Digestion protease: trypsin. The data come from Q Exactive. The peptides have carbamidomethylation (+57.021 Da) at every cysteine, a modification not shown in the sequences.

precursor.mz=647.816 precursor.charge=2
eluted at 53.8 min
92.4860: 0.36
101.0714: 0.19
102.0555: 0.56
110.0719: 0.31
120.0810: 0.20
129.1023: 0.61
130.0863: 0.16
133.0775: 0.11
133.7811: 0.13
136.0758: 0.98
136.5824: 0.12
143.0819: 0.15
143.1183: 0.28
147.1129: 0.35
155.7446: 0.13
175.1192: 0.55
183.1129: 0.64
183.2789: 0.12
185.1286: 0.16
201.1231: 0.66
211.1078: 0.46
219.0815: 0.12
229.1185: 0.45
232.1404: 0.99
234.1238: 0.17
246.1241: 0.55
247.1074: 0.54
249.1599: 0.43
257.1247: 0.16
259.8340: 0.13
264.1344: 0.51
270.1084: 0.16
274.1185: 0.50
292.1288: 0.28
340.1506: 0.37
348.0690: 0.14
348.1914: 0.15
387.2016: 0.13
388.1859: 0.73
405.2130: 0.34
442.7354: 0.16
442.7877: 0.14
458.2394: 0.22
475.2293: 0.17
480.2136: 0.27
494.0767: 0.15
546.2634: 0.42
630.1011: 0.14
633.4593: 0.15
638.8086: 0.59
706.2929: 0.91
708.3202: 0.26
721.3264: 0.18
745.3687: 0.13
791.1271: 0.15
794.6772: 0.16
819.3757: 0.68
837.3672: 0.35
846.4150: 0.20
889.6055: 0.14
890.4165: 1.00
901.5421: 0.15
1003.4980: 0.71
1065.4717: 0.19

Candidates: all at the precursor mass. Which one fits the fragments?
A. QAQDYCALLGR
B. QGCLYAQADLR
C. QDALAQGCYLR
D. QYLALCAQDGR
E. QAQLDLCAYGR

Choice D, QYLALCAQDGR.

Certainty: near certain, 99%
Identified fragments: 101.0714 (a1) | 136.0758 (imm Y) | 175.1192 (y1) | 185.1286 (internal LA) | 232.1404 (y2) | 264.1344 (a2) | 274.1185 (b2-H2O) | 292.1288 (b2) | 348.1914 (internal YLA) | 387.2016 (b3-H2O) | 388.1859 (b3-NH3) | 405.2130 (b3) | 458.2394 (b4-H2O) | 475.2293 (y4) | 546.2634 (y5) | 638.8086 (prec-H2O^2) | 706.2929 (y6) | 819.3757 (y7) | 890.4165 (y8) | 1003.4980 (y9)